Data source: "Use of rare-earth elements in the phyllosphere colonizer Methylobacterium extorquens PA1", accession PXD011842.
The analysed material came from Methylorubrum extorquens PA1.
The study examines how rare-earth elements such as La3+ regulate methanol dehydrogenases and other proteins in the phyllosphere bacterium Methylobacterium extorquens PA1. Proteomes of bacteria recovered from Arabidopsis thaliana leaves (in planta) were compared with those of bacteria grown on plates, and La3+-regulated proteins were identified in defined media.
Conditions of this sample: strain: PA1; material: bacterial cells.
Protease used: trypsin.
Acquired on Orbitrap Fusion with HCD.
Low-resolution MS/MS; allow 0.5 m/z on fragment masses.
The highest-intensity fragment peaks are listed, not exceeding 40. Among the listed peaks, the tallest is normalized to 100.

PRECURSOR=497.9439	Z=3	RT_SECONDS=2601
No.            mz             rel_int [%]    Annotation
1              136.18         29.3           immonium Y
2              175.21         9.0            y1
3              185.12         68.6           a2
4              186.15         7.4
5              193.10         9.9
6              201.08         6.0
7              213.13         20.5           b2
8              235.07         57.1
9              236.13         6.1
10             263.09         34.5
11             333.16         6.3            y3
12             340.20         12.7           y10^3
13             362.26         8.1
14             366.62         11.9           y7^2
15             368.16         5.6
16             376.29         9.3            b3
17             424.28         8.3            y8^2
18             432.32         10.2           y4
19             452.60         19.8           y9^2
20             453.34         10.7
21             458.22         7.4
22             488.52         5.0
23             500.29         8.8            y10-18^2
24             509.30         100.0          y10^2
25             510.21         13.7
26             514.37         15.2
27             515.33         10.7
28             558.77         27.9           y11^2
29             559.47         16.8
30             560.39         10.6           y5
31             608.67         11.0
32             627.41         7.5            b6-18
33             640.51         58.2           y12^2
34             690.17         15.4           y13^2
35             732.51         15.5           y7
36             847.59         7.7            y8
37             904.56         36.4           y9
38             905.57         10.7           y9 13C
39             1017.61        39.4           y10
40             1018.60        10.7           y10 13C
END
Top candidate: IVYVLGDGDKVSAR [very high]
Mods: none
Chemical formula: C66H110N18O21
Calculated monoisotopic mass: 1490.8093 Da
Bond coverage: 11 of 13
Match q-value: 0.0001
Order not shown by the fragments: G8-D9, S12-A13